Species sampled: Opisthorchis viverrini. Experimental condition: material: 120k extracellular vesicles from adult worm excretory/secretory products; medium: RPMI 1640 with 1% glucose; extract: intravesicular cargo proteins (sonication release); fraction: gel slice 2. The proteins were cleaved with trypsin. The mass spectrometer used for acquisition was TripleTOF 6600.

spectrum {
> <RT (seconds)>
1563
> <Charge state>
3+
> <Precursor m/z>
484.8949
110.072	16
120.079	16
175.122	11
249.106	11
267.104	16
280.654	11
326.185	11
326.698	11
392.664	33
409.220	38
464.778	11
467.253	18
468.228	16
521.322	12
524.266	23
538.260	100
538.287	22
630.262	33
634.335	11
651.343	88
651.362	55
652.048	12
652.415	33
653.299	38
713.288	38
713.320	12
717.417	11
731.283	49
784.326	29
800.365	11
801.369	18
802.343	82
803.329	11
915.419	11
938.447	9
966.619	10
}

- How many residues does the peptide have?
  Its length is 12 residues.

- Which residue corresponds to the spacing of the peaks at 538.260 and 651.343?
  Spacing 113.083 -> leucine or isoleucine (L/I), residue mass 113.084.

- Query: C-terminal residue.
  Arginine, R.

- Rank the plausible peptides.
  #1 HETFDTALESFR (99%)

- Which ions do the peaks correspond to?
  y1 175.122
y3 409.220
y4 538.260
y5 651.343
y5 2+ 326.185
y8 938.447
b2 267.104
b5 630.262
b6 731.283
b7 802.343
b8 915.419
y5-NH3 634.335
b2-H2O 249.106
b6-H2O 713.288
b7-H2O 784.326
b7-H2O 2+ 392.664
imm H 110.072
imm F 120.079

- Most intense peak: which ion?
  The signal at m/z 538.260 is annotated y4: the last 4 residues (ESFR), charge 1+.

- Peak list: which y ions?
  y1, y3, y4, y5 and y8.

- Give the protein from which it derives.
  Uncharacterized protein (T265_13055, A0A075AI56), residues 1966 to 1977.

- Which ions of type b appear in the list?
  b2, b5, b6, b7 and b8.